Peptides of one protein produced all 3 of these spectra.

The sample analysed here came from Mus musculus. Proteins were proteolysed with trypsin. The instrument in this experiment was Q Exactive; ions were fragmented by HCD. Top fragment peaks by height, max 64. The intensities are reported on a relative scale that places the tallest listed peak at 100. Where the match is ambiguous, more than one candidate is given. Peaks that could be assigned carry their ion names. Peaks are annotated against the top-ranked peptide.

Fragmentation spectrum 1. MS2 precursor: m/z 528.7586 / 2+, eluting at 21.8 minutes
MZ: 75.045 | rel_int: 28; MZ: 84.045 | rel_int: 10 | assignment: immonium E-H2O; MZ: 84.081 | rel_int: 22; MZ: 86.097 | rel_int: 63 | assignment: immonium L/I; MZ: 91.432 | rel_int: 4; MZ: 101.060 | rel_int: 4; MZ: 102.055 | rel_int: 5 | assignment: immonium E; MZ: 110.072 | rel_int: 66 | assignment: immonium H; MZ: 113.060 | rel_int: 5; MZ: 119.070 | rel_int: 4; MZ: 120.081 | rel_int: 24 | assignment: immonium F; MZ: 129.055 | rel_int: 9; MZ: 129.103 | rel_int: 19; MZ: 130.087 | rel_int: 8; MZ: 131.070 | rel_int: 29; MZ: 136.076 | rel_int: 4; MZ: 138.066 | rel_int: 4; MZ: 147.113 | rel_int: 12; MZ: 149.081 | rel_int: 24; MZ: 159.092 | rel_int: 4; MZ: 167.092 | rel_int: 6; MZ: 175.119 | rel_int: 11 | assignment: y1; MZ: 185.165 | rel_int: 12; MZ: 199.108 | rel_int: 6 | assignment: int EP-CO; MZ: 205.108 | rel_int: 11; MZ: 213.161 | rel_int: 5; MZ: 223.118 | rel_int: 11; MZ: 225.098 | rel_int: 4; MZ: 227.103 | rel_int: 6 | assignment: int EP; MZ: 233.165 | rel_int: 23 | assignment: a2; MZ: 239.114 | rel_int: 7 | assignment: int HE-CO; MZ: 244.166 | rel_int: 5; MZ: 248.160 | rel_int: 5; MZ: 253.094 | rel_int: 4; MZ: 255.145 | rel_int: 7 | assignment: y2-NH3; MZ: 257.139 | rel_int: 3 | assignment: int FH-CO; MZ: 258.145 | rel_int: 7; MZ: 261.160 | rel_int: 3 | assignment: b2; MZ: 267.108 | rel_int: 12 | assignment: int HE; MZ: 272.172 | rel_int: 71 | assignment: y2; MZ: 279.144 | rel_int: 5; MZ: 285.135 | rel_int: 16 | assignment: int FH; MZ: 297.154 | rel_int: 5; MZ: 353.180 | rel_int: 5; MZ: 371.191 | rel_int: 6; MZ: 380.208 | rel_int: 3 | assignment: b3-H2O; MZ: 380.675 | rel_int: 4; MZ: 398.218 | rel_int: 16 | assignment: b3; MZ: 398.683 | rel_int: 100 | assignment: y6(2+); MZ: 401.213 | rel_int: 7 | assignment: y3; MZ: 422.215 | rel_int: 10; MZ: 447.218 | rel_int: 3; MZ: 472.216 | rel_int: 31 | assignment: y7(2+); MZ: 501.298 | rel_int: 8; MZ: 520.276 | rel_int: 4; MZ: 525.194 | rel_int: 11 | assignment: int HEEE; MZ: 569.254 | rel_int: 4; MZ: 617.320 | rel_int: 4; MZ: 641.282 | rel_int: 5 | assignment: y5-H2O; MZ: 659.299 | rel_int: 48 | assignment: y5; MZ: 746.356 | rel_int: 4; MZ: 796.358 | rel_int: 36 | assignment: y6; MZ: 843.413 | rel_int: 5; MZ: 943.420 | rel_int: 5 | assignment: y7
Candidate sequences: {"IFHEEEPR": "99%"}

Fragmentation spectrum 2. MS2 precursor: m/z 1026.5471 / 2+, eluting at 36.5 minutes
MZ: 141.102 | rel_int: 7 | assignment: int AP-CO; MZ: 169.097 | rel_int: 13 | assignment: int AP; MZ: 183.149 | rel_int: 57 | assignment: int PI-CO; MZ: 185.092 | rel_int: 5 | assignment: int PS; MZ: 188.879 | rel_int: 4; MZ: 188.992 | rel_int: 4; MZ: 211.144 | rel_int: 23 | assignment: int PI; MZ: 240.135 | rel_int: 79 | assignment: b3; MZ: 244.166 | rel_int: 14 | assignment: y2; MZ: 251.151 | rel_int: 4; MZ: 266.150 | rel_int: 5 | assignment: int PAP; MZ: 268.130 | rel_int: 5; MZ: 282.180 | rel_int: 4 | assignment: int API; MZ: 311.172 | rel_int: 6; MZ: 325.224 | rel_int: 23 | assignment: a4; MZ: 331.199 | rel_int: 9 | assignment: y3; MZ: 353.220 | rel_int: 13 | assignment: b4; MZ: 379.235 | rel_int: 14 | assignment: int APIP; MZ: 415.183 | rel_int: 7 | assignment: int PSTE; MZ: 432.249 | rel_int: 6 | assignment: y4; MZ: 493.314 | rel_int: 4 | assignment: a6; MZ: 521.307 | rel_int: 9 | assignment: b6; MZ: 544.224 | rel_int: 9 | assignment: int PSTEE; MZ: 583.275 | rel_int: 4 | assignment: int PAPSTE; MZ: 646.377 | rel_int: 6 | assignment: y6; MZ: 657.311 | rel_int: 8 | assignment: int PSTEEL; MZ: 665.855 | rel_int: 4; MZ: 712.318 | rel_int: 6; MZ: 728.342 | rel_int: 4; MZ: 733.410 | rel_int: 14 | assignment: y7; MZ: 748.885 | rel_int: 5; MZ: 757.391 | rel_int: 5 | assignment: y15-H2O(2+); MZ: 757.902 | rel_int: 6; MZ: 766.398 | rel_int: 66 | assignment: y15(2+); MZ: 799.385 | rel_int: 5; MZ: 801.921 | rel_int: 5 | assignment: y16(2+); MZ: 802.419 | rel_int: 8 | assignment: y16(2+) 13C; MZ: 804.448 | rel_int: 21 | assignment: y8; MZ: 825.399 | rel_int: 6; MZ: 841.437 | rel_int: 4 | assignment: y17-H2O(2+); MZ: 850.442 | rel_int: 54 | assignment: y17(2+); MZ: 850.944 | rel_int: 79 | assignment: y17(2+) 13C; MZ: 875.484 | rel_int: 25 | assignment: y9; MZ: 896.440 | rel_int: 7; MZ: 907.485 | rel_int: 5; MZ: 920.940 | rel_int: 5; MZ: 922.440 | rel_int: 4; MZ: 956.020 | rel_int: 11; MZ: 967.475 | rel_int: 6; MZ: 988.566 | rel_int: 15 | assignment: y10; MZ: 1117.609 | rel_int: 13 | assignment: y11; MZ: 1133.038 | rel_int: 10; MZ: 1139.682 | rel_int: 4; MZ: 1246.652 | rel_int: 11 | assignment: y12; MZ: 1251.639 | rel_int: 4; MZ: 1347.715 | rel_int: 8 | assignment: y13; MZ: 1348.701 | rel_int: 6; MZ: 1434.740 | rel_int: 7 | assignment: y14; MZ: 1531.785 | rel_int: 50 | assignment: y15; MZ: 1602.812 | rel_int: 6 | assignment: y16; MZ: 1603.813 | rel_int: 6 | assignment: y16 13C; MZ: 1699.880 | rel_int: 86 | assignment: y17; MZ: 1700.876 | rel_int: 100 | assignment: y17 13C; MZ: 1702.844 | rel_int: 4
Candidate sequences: {"AAPIPAPSTEELAASTITSPK": "99%"}

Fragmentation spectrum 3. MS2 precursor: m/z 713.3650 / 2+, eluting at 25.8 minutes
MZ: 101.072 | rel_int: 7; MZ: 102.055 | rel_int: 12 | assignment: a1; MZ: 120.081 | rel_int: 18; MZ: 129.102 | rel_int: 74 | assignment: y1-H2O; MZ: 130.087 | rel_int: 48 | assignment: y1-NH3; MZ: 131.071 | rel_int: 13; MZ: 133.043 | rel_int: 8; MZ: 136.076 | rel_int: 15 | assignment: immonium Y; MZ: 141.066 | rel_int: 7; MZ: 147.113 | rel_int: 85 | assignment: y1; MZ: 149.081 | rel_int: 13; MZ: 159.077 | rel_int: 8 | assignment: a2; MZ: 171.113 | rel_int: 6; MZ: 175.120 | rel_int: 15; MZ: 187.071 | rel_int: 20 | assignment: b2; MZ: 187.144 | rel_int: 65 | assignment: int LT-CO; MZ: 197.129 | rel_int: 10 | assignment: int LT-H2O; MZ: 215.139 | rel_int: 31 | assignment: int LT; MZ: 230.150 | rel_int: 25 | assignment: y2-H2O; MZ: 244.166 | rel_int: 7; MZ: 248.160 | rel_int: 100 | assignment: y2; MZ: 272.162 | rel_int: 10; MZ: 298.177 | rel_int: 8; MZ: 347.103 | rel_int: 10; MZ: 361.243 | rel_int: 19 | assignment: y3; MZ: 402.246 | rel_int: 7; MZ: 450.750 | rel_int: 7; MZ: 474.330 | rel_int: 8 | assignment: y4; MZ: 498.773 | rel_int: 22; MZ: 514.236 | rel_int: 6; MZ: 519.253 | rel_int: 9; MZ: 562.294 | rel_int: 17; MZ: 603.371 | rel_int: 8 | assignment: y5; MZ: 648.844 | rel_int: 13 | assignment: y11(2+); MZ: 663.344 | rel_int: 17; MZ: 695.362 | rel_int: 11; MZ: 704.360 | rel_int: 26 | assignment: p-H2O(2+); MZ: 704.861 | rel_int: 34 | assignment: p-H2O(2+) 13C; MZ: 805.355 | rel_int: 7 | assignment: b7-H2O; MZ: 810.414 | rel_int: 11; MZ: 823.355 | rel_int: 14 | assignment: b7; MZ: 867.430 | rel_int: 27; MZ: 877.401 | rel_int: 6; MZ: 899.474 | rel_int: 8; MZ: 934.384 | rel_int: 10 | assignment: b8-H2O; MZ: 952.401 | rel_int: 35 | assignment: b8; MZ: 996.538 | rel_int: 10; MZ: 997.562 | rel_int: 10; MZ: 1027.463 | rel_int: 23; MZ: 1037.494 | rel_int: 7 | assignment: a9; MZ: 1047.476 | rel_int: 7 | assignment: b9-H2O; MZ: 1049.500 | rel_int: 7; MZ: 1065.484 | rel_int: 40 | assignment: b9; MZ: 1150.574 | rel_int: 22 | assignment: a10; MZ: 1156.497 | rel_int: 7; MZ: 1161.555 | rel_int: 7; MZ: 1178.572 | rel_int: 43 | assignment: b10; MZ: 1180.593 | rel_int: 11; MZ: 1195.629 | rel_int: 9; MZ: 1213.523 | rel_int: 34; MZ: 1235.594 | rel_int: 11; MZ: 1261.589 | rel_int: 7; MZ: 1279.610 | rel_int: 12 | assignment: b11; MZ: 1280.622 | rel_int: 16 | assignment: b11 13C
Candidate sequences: {"EGTTYRDELLTK": "95%", "EGTTRYDELLTK": "5%"}
These differ by one swap of neighbours.

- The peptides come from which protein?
  AP-3 complex subunit delta-1 (Ap3d1, O54774).

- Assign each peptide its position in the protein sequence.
  EGTTYRDELLTK (388-399), IFHEEEPR (644-651), AAPIPAPSTEELAASTITSPK (875-895).

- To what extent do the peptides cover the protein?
  The protein has 1199 residues and they cover 41 of them (3%).